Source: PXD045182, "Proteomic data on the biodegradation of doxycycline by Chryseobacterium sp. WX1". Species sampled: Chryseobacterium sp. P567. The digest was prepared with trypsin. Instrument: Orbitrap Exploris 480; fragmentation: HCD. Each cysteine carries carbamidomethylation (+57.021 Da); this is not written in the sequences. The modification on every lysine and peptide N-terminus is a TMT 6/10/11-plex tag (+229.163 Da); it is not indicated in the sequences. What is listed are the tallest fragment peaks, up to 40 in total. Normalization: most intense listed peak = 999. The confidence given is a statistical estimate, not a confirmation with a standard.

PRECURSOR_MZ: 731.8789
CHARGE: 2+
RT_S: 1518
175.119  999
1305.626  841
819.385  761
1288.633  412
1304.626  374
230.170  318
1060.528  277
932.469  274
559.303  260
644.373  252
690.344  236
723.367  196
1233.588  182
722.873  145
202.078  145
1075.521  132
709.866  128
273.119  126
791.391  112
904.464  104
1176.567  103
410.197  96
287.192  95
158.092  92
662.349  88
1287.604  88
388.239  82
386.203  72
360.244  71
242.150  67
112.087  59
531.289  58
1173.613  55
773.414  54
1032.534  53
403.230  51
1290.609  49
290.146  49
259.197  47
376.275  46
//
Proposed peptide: GTGNMELQLDR
Match probability: 0.99
PTMs: only the fixed ones
Elemental formula: C57[13C]4H104N17[15N]O21S
Calculated monoisotopic mass: 1461.7449 Da
Precursor error: -1.1 ppm
Intensity explained: 75%
Cleavages seen: 9 of 10
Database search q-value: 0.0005
Neutral mass: 1461.743 Da
Order not fixed by the main ion series: G3-N4
Peak assignments:
175.12: y1
819.39: b6
1288.63: b10
230.17: whole tag
1060.53: b8
932.47: b7
559.30: b4
644.37: y5
690.34: b5
723.37: p-NH3++
722.87: p-H2O++
1075.52: y9
273.12: y2-NH3
791.39: a6
904.46: y7
1176.57: y10
287.19: b1
158.09: y1-NH3
662.35: a5
388.24: b2
386.20: y3-NH3
360.24: a2
242.15: internal-LQ
112.09: imm. R-NH3
531.29: y4
1173.61: b9
773.41: y6
1032.53: a8
403.23: y3
290.15: y2
259.20: a1